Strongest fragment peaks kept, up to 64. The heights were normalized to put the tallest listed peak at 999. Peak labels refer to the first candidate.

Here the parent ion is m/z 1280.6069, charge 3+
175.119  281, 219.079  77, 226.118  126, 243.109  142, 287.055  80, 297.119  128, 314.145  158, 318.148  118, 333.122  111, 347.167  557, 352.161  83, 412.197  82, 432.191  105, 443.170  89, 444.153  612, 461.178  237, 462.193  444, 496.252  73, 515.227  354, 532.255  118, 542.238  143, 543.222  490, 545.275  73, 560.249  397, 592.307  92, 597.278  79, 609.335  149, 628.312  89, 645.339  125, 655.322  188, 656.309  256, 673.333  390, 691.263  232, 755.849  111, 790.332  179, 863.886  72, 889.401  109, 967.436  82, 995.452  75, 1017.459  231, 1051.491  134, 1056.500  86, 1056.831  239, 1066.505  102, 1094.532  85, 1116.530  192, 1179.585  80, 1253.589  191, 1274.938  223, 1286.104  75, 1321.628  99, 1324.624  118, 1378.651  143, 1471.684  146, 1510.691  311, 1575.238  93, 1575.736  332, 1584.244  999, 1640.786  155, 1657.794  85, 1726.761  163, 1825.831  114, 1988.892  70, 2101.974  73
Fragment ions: y1+ +R = 175.119, y3+ +GD = 347.167, y4+ +N[+0.9840] = 462.193, y6+ +ND = 691.263, y7+ +V = 790.332, y8+ +V = 889.401, y9+ +Q = 1017.459, y10+ +V = 1116.530, y11+ +H = 1253.589, y12+ +A = 1324.624, y14+ +GE = 1510.691, y14++ = 755.849, y16+ +TD = 1726.761, y16++ = 863.886, y17+ +V = 1825.831, y18+ +Y = 1988.892, y19+ +L = 2101.974, y19++ = 1051.491, y24++ = 1286.104, y25++ +A = 1321.628, y26++ +N = 1378.651, y27++ +W = 1471.684, y29++ +PQ = 1584.244, y30++ +L = 1640.786, b2+ +QN = 243.109, b3+ +A = 314.145, b4+ +M[+15.9949] = 461.178, b5+ +V = 560.249, b6+ +L = 673.333, y29-H2O++ = 1575.238, y29-NH3++ = 1575.736, b3-NH3+ = 297.119, b4-H2O+ = 443.170, b4-NH3+ = 444.153, b5-CH4SO+ = 496.252, b5-H2O+ = 542.238, b5-NH3+ = 543.222, b6-CH4SO+ = 609.335, b6-H2O+ = 655.322, b6-NH3+ = 656.309, b9-H2O+ = 1066.505, a5+ = 532.255, a6+ = 645.339, p-NH3+++ = 1274.938, internal AM[+15.9949] = 219.079, internal PQ = 226.118, internal AM[+15.9949]V = 318.148, internal NAM[+15.9949] = 333.122, internal PQW = 412.197, internal NAM[+15.9949]V = 432.191, internal PQWNA = 597.278
Proposed sequence: QNAM[+15.9949]VLPQWNANANAVLYVTDGEAHVQVVNDN[+0.9840]GDR
Conf.: very high, 99%
PTMs: oxidation on M4 and deamidation on N32
Monoisotopic mass: 3838.7969 Da
Share of listed intensity explained: 87%
Stretches of unproven order: Q1-N2, P7-Q8, N12-V16, T20-D21, G22-E23, N30-D31, G33-D34

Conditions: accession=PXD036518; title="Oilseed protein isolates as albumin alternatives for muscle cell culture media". Recorded for this sample: organism: Brassica napus; material: rapeseed protein isolate; extract: alkaline extraction, acid precipitation, soluble at pH 7.2, ultrafiltration 3 kDa. Cleaved with trypsin. Setup: Orbitrap Exploris 480, HCD.